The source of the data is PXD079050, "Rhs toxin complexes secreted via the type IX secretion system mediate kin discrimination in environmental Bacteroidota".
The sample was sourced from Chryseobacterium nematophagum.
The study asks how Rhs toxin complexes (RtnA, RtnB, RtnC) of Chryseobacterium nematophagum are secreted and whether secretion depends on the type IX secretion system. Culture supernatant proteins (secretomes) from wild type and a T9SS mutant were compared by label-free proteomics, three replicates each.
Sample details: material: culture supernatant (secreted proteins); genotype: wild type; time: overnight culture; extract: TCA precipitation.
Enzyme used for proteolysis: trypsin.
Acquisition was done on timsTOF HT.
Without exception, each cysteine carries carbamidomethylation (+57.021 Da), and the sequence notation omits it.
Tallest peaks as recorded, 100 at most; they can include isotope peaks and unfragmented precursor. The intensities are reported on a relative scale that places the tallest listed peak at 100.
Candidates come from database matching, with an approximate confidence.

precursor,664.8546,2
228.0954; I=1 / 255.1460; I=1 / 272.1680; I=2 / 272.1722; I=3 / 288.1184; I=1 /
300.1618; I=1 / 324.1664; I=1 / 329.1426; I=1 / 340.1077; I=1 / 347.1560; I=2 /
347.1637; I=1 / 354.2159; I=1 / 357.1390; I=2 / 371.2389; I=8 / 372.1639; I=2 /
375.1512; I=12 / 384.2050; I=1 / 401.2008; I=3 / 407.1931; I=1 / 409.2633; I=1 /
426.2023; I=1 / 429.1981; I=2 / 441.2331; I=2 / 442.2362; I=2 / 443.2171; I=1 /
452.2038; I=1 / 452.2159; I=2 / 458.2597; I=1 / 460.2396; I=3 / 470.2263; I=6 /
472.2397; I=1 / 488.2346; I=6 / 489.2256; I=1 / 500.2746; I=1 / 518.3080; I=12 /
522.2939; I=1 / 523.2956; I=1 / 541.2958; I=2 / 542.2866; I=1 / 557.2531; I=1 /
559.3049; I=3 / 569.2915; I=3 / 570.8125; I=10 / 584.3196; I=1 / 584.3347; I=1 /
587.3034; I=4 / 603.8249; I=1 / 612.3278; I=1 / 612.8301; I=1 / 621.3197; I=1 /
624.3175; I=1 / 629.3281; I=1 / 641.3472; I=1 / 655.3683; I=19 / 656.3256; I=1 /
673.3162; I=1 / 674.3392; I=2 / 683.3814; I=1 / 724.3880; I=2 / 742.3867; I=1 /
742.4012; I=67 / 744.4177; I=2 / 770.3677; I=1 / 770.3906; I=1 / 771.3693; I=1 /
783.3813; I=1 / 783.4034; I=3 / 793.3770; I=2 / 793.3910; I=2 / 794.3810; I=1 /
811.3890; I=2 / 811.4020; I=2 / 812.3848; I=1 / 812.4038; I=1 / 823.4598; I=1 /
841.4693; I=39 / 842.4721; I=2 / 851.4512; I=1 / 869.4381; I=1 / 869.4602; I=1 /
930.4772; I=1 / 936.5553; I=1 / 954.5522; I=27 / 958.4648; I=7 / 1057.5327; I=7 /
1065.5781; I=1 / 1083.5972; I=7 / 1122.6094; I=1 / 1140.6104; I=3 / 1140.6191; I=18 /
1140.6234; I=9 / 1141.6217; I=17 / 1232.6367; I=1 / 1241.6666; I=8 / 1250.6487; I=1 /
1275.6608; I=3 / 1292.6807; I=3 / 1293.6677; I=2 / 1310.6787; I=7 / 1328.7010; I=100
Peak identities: y2 +PR (272.17), y3 +V (371.24), y4 +F (518.31), y5 +H (655.37), y6 +S (742.40), y7 +V (841.47), y8 +L (954.55), y9 +E (1083.60), y10 +G (1140.62), y10++ (570.81), y11 +T (1241.67), b4 (375.15), b5 +L (488.23), b6 +V (587.30), b7 +S (674.34), b8 +H (811.39), b9 +F (958.46), b10 +V (1057.53), y2-NH3 (255.15), y3-NH3 (354.22), y6-H2O (724.39), y7-H2O (823.46), y9-H2O (1065.58), y10-H2O (1122.61), y11-H2O++ (612.33), b3-H2O (228.10), b4-H2O (357.14), b5-H2O (470.23), b6-H2O (569.29), b7-H2O (656.33), b8-H2O (793.39), a4 (347.16), a5 (460.24), a8 (783.40), precursor (1328.70), internal TGE (288.12), internal VSH (324.17), internal SHF (372.16), internal HFV (384.21), internal TGEL (401.20), y11-H2O++ iso1 (612.83), y7 iso1 (842.47), y10 iso1 (1141.62)
Interpretation: STGELVSHFVPR (0.99)
Calculated monoisotopic mass: 1327.6884 Da; Explained intensity: 83%; Organism: Chryseobacterium nematophagum; Cleavage: one end was not made by the enzyme; Residues the ladder does not order: P11-R12